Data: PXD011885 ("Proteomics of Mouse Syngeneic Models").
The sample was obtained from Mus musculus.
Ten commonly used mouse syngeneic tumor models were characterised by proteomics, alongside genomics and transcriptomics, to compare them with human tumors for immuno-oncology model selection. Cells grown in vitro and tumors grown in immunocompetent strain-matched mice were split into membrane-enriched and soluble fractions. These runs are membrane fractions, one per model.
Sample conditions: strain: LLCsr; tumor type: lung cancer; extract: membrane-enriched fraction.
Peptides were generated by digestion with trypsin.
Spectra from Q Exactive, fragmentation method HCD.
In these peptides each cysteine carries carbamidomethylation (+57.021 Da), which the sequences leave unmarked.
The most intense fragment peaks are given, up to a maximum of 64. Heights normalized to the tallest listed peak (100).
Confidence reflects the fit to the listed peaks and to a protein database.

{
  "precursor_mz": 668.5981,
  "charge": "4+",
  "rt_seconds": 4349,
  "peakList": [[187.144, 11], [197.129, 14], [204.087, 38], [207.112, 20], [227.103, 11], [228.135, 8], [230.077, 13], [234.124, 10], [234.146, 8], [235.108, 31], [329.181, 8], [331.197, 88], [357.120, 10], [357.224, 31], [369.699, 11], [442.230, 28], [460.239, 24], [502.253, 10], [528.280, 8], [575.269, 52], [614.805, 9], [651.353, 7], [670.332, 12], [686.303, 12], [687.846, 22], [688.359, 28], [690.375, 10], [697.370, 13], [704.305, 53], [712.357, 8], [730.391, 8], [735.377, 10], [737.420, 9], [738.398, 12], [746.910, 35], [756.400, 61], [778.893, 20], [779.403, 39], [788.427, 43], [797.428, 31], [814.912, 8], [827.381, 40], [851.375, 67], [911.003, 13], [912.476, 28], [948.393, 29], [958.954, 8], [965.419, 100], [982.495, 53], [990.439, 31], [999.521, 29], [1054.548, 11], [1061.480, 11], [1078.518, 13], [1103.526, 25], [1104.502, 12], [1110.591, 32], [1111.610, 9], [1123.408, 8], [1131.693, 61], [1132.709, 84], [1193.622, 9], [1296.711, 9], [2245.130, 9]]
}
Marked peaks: 197.129 = int(PV), 227.103 = int(PE), 228.135 = int(IN), 234.146 = y2, 329.181 = int(TIN), 331.197 = y3, 357.224 = b3, 369.699 = b7-H2O++, 442.230 = y4-H2O, 460.239 = y4, 575.269 = y5, 651.353 = b6-H2O, 686.303 = y6-H2O, 697.370 = b13++, 704.305 = y6, 738.398 = b7-H2O, 746.910 = b14++, 756.400 = b7, 788.427 = b15-H2O++, 797.428 = b15++, 851.375 = y7, 911.003 = b17++, 948.393 = y8-NH3, 965.419 = y8, 982.495 = b9, 1061.480 = y9-NH3, 1078.518 = y9, 1110.591 = b10
Interpretation: VTRPNTSPEKPVSVTINFEDEPSK (almost certain, 99%)
Modifications: none
Error: +4.9 ppm
Matched intensity: 55%
Bond coverage: 14 of 23
Source protein: Sodium bicarbonate cotransporter 3 (Slc4a7, Q8BTY2)
Protein positions: 1002-1025
Taxon: Mus musculus